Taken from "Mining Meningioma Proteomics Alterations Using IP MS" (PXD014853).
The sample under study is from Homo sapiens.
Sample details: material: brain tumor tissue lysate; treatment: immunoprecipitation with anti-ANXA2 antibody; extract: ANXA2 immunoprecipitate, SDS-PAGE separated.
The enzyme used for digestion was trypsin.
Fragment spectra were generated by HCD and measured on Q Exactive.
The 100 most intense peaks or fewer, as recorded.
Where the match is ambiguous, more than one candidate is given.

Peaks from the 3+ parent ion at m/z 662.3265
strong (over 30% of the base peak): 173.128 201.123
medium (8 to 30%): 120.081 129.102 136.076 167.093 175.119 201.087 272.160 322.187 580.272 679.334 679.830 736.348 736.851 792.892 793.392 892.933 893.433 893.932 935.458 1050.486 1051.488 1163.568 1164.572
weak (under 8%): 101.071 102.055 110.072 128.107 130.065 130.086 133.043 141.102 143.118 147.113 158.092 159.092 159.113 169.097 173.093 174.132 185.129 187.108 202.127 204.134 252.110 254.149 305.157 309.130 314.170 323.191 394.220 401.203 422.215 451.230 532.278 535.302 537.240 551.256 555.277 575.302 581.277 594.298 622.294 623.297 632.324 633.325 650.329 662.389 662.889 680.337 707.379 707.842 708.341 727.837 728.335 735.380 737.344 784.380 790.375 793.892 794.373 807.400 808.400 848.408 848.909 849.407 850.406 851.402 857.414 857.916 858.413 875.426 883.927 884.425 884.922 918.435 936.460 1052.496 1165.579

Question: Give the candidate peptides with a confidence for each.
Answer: SLAELGGH[Carbamidomethyl]LDQQVEEFR - good, 90%

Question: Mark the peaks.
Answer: 175.119 y1 +R, 322.187 y2 +F, 451.230 y3 +E, 580.272 y4 +E, 807.400 y6 +QV, 935.458 y7 +Q, 1050.486 y8 +D, 1163.568 y9 +L, 707.842 y11^2+ +GH[Carbamidomethyl], 736.348 y12^2+ +G, 792.892 y13^2+ +L, 857.414 y14^2+ +E, 892.933 y15^2+ +A, 201.123 b2 +SL, 272.160 b3 +A, 401.203 b4 +E, 158.092 y1-NH3, 305.157 y2-NH3, 790.375 y6-NH3, 918.435 y7-NH3, 727.837 y12-NH3^2+, 784.380 y13-NH3^2+, 848.408 y14-H2O^2+, 883.927 y15-H2O^2+, 884.425 y15-NH3^2+, 254.149 b3-H2O, 173.128 a2, 173.093 int(AE-CO), 185.129 int(LA), 201.087 int(AE), 252.110 int(GH[Carbamidomethyl]), 309.130 int(GGH[Carbamidomethyl]), 314.170 int(LAE), 422.215 int(LGGH[Carbamidomethyl]), 551.256 int(H[Carbamidomethyl]LDQ), 101.071 imm(Q), 102.055 imm(E), 110.072 imm(H), 120.081 imm(F), 174.132 a2 isotope, 202.127 b2 isotope, 323.191 y2 isotope, 581.277 y4 isotope, 708.341 y11^2+ isotope, 728.335 y12-NH3^2+ isotope, 736.851 y12^2+ isotope, 793.392 y13^2+ isotope, 793.892 y13^2+ 2nd isotope, 808.400 y6 isotope, 848.909 y14-H2O^2+ isotope, 849.407 y14-H2O^2+ 2nd isotope, 857.916 y14^2+ isotope, 858.413 y14^2+ 2nd isotope, 884.922 y15-NH3^2+ isotope, 893.433 y15^2+ isotope, 893.932 y15^2+ 2nd isotope, 936.460 y7 isotope, 1051.488 y8 isotope, 1052.496 y8 2nd isotope, 1164.572 y9 isotope, 1165.579 y9 2nd isotope